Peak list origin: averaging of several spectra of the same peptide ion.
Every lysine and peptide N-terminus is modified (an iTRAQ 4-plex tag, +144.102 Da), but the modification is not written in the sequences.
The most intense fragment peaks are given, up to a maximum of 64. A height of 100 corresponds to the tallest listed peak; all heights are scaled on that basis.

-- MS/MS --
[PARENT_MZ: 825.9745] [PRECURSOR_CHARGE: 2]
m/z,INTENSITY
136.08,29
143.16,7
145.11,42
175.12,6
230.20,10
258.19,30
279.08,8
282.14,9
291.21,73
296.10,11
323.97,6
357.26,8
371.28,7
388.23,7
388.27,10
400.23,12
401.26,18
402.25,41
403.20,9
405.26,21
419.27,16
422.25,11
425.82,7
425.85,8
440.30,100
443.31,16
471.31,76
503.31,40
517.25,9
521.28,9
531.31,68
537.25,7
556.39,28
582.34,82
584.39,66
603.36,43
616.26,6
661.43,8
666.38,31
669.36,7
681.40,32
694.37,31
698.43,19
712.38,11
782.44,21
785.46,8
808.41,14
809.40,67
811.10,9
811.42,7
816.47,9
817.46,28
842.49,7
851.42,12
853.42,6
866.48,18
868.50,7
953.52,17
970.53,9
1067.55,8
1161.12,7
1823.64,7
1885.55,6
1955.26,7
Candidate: IVNLNSGQVYQK
Conf.: secure
Mods: only the fixed ones; Share of listed intensity explained: 49%; Backbone bonds with an ion: 11 of 11; Residues the ladder does not order: none
Identified fragments:
136.08 → imm(Y)
145.11 → whole tag
230.20 → a1
258.19 → b1
291.21 → y1
357.26 → b2
401.26 → y2-H2O
402.25 → y2-NH3
419.27 → y2
443.31 → a3
471.31 → b3
556.39 → a4
582.34 → y3
584.39 → b4
681.40 → y4
698.43 → b5
785.46 → b6
817.46 → precursor-NH3 2+
842.49 → b7
866.48 → y6
953.52 → y7

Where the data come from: Sample: Plasmodium falciparum. Tandem mass spectra were obtained by HCD.